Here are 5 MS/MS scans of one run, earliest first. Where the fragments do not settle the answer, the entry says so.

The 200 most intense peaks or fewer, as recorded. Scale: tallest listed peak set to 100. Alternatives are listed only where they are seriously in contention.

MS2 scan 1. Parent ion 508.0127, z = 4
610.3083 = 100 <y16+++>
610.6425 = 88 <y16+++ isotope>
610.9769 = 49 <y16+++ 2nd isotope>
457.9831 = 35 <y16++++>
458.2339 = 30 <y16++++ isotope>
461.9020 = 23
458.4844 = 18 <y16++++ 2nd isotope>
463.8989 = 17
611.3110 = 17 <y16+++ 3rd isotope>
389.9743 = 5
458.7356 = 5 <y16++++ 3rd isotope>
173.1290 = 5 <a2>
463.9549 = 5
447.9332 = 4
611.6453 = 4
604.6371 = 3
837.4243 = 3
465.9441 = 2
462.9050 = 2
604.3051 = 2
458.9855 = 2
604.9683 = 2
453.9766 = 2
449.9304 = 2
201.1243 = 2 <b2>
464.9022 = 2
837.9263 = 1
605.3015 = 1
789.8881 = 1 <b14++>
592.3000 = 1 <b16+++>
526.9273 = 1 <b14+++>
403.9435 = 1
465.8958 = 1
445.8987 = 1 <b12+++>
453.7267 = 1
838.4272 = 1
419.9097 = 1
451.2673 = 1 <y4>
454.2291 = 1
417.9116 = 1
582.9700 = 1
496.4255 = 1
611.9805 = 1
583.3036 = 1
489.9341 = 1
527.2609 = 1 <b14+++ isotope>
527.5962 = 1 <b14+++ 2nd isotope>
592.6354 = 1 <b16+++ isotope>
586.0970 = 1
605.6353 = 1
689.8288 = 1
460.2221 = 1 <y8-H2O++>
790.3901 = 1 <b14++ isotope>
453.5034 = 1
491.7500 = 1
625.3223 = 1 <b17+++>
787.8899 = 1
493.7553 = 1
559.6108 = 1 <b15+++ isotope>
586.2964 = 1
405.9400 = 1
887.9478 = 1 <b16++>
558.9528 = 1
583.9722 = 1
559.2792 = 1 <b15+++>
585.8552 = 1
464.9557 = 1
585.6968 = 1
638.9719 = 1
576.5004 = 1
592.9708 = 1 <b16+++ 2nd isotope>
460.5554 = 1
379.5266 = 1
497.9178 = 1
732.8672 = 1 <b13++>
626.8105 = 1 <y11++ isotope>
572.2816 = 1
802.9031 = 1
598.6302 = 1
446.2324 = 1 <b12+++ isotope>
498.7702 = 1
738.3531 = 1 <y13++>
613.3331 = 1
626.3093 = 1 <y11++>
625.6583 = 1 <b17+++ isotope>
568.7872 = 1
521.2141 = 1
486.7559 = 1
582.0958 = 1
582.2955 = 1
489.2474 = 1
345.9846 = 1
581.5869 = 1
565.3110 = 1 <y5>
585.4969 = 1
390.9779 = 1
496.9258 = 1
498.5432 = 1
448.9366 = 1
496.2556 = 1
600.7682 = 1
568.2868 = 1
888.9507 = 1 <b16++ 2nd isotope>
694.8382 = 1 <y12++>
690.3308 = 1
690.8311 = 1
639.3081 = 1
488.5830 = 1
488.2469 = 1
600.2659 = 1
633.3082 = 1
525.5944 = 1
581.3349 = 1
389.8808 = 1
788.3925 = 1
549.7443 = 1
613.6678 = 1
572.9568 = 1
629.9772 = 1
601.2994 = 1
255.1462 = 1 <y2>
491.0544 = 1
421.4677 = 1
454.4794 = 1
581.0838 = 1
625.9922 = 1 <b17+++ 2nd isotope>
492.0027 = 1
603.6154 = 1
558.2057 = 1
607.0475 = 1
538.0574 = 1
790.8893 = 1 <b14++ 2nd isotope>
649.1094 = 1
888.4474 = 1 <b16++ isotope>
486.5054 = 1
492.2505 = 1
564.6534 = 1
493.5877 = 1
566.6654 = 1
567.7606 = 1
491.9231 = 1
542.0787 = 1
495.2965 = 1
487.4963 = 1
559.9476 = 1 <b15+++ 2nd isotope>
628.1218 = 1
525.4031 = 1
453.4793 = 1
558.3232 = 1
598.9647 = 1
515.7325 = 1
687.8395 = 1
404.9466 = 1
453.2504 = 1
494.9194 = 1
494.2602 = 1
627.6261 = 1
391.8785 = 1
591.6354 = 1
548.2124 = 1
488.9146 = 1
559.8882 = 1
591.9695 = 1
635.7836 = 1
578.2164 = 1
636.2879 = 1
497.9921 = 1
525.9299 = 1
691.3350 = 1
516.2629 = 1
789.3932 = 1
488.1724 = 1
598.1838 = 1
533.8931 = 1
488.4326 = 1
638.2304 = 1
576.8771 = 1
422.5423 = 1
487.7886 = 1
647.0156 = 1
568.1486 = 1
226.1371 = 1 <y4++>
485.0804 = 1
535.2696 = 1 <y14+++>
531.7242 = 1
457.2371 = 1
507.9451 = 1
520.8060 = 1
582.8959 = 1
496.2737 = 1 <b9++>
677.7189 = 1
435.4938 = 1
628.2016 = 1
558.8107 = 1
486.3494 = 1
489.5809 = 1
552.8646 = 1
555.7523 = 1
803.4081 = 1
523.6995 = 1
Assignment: SLPQKSHGRTQDENPVVH
Confidence in the match: weak

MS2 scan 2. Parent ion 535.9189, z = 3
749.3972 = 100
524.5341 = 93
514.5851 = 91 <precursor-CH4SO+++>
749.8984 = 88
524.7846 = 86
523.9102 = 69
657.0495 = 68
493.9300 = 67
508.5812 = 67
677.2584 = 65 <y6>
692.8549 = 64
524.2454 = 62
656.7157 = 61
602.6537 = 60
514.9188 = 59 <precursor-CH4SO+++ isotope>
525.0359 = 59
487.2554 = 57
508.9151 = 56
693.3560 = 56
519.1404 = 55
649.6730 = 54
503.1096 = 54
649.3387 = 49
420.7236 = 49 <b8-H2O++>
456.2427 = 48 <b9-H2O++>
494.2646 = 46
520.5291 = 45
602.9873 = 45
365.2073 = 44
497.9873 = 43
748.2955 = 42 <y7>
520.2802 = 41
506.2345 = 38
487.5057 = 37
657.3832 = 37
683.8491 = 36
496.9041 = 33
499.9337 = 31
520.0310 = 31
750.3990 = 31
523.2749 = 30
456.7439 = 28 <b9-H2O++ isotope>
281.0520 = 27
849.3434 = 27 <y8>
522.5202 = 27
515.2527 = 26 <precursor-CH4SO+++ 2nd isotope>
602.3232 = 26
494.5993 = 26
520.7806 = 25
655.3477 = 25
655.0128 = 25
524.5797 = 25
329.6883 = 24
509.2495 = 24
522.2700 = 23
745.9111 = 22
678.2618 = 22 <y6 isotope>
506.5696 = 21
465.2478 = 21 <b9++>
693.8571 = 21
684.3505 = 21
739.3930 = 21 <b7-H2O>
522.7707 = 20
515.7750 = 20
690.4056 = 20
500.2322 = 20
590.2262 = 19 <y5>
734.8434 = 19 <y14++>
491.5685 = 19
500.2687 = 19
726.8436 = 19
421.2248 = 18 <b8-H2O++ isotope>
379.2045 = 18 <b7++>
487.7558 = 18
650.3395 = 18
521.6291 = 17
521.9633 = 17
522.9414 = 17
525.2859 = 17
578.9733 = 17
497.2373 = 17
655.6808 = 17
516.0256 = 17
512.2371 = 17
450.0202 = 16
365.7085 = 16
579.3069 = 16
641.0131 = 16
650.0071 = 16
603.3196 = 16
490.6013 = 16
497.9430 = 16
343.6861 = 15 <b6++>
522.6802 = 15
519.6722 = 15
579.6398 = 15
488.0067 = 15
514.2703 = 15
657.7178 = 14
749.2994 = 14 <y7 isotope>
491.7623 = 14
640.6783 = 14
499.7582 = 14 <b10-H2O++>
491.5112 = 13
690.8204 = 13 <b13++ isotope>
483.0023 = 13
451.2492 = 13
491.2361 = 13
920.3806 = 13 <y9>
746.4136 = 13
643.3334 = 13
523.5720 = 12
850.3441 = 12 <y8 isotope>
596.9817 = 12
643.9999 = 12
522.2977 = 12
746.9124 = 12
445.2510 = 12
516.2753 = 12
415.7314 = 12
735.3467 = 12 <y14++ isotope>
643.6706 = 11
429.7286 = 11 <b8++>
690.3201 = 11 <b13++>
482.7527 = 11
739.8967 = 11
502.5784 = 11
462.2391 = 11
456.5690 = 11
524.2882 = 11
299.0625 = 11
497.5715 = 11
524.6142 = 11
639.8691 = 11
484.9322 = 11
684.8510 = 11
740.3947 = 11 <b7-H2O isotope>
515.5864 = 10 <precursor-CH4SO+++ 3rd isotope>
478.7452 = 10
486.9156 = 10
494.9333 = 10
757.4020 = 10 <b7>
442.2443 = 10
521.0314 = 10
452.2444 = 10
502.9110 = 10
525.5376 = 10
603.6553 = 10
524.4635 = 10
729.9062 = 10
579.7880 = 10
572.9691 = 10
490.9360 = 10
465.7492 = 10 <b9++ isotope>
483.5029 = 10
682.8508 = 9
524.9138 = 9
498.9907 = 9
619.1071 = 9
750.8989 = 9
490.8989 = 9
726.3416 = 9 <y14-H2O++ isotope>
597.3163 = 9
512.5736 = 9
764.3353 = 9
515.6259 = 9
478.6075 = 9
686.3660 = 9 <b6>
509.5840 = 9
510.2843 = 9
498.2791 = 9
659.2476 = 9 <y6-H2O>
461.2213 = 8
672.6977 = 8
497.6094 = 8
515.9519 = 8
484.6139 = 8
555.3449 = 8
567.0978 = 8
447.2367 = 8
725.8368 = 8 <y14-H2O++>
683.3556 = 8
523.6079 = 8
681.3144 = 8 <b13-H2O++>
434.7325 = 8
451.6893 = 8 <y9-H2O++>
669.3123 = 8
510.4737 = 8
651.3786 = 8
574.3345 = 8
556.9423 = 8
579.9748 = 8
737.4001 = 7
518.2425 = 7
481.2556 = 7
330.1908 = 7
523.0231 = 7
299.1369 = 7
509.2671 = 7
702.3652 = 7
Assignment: HGSKYLATASTM[Oxidation]DHA
Confidence in the match: very strong
Theoretical neutral mass: 1604.7253 Da; Precursor error: +5.9 ppm

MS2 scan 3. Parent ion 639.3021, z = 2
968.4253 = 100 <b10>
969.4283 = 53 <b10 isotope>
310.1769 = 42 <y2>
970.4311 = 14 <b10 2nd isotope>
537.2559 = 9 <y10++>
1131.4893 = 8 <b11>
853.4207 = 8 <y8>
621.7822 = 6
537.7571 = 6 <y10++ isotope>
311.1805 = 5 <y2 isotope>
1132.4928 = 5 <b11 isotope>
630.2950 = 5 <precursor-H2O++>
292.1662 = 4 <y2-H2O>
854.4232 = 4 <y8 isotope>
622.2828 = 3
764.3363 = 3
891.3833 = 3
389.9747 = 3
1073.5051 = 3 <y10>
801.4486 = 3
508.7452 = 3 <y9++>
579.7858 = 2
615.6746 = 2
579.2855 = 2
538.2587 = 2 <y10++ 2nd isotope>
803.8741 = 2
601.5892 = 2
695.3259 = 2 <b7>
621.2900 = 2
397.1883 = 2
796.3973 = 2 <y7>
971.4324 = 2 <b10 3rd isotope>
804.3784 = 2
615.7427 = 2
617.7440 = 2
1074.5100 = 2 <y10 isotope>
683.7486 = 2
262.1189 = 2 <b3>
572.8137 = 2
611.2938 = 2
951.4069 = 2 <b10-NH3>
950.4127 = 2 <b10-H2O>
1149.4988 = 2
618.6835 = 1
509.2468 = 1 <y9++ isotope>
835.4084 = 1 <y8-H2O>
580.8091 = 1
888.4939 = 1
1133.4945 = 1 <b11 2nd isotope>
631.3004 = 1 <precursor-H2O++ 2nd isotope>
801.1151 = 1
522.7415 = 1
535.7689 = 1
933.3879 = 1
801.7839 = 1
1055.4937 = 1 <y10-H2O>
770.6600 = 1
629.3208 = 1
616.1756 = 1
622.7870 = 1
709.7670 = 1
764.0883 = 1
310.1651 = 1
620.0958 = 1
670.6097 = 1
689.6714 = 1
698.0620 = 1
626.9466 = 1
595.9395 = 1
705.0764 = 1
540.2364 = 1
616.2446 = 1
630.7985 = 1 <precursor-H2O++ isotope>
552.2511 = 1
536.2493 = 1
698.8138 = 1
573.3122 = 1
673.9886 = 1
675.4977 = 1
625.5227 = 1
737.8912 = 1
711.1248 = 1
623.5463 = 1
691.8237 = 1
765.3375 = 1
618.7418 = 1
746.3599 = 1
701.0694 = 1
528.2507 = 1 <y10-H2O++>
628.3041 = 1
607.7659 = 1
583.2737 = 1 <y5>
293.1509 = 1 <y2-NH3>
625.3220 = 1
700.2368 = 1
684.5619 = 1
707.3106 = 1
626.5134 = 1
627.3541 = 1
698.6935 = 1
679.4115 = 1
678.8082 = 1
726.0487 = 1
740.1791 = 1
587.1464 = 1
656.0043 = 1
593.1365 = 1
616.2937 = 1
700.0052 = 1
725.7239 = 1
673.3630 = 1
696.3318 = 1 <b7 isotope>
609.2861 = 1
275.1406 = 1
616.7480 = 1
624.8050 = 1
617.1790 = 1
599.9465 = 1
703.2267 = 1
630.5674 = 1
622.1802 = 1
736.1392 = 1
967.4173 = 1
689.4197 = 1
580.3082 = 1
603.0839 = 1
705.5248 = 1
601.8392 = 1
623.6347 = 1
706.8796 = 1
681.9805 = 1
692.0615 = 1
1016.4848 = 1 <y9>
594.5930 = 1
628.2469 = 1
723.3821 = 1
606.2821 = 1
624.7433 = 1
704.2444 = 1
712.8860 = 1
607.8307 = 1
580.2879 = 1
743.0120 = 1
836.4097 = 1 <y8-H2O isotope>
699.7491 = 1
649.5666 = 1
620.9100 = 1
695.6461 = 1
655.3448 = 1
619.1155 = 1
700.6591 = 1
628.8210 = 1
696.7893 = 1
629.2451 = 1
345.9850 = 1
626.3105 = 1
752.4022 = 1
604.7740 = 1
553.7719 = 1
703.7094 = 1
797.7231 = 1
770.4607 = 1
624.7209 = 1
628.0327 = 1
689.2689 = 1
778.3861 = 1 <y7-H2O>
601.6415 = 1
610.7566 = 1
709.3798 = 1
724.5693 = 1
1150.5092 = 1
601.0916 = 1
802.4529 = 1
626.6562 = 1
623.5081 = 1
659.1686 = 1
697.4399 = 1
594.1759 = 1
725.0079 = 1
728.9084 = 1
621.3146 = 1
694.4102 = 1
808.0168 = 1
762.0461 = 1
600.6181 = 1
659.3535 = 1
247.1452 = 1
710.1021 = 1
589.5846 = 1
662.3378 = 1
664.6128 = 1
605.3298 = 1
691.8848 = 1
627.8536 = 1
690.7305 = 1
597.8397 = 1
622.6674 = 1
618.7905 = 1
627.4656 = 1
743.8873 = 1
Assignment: GFGYGGRASDYK
Confidence in the match: very strong
Theoretical neutral mass: 1276.5836 Da; Precursor error: +4.7 ppm

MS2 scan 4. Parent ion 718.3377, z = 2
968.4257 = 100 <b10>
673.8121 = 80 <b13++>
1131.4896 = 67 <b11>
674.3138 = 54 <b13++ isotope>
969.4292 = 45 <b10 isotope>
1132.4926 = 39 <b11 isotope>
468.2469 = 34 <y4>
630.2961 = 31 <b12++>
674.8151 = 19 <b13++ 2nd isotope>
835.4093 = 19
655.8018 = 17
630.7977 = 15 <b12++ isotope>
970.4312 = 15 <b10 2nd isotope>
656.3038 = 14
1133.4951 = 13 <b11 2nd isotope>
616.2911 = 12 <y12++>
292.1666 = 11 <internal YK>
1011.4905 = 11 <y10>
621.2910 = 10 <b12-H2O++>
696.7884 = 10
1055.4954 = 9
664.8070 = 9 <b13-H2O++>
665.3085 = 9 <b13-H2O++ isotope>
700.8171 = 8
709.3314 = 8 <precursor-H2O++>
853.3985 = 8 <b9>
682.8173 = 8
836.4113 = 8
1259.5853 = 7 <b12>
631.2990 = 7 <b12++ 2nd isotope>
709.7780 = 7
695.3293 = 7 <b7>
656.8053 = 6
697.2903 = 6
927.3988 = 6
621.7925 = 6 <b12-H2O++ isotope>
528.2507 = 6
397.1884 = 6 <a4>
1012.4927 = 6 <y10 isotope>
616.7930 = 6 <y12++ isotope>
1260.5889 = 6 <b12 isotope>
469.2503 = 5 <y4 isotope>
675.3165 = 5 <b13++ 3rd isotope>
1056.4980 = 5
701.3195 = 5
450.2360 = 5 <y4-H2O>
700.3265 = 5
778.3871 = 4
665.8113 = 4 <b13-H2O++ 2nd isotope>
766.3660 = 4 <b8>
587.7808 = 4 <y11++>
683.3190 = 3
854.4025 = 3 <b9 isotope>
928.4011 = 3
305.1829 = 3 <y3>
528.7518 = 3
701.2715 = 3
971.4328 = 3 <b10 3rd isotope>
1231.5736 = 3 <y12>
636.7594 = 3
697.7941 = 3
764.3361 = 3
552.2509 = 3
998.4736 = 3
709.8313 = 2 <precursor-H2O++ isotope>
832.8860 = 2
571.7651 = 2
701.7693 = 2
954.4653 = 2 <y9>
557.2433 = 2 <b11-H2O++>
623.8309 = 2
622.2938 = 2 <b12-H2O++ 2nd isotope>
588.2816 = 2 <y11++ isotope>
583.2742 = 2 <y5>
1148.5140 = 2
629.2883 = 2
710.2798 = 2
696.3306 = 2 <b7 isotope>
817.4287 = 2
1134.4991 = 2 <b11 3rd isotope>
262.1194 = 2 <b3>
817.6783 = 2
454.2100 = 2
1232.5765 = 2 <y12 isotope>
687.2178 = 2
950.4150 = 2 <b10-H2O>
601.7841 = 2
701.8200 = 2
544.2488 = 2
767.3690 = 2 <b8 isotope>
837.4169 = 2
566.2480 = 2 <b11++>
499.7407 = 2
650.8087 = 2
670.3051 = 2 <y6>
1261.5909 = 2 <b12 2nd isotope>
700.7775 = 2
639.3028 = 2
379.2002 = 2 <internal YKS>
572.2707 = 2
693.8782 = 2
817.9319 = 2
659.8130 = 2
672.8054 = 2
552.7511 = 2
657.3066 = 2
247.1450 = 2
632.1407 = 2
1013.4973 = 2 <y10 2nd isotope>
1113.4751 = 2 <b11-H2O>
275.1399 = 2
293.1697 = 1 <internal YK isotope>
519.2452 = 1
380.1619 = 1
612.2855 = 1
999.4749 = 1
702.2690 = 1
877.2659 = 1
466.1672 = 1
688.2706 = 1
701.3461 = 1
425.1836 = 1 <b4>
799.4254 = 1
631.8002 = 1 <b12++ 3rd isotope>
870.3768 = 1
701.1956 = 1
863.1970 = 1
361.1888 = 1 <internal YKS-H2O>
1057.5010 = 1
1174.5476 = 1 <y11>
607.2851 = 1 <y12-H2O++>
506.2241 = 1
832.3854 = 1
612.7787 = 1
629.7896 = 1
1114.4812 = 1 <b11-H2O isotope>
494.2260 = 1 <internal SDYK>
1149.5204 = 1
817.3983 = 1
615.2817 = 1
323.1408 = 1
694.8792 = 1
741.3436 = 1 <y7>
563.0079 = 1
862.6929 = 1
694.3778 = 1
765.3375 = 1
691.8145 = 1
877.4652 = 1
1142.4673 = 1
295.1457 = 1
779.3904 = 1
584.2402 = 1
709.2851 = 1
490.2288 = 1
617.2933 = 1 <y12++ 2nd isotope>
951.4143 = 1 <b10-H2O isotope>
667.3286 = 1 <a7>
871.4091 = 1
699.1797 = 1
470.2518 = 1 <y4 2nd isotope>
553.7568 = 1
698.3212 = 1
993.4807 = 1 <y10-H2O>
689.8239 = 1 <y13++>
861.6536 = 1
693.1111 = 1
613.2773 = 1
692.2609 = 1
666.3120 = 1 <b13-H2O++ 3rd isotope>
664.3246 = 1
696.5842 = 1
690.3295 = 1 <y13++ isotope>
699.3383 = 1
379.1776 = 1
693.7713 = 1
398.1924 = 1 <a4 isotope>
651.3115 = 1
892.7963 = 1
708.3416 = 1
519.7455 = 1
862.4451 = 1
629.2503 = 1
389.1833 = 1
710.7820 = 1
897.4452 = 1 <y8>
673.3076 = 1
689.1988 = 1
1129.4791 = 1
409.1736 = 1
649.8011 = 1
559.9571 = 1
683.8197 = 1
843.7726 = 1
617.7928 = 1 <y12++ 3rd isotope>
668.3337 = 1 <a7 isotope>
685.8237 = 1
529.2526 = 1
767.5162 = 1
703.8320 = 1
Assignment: GFGYGGRASDYKSA
Confidence in the match: very strong
Theoretical neutral mass: 1434.6528 Da; Precursor error: +5.6 ppm

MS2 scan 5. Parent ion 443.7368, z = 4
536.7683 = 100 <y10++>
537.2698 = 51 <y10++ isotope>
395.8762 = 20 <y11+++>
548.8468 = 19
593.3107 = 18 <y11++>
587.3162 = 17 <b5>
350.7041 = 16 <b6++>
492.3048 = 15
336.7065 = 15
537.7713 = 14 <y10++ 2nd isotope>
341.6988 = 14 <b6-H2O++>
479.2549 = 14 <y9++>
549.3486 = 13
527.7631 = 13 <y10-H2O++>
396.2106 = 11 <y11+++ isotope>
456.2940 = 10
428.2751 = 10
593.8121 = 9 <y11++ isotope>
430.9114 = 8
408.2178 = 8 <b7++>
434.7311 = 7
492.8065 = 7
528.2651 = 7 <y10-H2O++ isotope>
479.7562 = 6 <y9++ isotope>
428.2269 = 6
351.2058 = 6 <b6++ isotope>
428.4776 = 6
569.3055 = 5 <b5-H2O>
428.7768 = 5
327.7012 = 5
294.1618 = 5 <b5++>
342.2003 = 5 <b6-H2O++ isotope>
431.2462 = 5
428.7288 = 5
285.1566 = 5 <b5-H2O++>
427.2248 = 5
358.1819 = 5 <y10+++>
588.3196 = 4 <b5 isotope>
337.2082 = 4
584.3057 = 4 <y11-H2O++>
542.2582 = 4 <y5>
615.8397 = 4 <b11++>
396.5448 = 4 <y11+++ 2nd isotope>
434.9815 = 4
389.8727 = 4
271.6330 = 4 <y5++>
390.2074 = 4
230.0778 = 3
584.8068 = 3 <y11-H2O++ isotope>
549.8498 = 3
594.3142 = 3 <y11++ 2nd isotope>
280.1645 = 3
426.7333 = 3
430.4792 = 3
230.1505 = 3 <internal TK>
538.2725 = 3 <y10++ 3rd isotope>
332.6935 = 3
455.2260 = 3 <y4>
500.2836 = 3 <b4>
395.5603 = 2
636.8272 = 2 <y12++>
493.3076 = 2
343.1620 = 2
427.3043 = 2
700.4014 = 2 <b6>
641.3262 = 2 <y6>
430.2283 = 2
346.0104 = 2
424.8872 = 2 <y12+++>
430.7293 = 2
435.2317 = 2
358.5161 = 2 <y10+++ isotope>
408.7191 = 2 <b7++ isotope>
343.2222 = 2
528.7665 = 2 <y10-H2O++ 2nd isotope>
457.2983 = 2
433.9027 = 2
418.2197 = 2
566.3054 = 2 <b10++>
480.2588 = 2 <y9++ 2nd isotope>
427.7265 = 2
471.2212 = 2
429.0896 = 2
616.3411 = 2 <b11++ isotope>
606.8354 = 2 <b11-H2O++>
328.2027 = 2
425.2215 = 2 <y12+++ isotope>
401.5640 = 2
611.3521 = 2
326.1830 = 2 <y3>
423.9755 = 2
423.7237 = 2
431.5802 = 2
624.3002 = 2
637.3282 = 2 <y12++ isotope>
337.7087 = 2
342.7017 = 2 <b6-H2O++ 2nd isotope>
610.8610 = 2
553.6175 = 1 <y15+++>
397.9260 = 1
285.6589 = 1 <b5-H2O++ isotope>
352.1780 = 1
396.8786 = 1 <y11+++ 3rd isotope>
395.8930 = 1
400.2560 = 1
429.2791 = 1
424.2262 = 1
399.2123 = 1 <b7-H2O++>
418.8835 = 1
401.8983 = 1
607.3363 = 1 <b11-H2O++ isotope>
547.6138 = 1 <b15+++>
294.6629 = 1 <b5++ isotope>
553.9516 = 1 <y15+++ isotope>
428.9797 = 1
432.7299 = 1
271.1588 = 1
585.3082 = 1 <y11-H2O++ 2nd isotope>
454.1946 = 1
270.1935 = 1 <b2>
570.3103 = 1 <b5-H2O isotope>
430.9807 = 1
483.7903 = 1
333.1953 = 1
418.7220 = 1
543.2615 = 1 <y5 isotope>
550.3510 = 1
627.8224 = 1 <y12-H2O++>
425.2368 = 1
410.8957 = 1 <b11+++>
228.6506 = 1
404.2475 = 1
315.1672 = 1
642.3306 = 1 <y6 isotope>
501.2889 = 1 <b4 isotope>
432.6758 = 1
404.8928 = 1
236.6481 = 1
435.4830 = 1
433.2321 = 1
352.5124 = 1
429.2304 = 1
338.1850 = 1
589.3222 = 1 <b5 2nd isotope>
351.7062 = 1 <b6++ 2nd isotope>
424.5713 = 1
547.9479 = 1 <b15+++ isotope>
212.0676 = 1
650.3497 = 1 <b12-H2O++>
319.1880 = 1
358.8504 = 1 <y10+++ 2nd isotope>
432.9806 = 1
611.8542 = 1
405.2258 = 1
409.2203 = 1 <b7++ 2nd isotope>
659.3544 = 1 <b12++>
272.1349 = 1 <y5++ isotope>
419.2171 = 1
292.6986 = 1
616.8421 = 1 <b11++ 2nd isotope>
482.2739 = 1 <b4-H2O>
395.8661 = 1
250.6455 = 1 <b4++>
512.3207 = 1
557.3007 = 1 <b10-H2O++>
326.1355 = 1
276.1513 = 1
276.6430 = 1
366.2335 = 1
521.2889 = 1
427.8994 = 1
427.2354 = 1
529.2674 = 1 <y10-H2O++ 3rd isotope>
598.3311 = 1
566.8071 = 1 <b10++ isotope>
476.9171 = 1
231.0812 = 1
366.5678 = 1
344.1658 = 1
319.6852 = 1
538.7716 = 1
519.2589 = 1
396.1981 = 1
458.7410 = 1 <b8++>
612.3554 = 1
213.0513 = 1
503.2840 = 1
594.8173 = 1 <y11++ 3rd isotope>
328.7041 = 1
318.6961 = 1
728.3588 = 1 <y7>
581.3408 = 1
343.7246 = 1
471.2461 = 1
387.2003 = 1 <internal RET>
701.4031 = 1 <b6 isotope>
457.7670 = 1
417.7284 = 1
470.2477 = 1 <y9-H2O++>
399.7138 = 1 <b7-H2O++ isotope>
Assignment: IRETSLDTKSVSEGHL
Confidence in the match: very strong
Theoretical neutral mass: 1770.9112 Da; Precursor error: +3.9 ppm

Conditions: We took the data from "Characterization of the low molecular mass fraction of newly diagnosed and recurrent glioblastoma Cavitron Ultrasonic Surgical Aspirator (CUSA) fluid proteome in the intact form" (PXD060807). Organism of origin: Homo sapiens. Conditions of this sample: material: CUSA fluid from 5-ALA negative periphery; clinical group: recurrent glioblastoma; extract: <10 kDa filtrate, intact peptides (FASP); pooling: pooled across patients. Prep note: protease digestion skipped. Instrument for these spectra: LTQ Orbitrap Elite.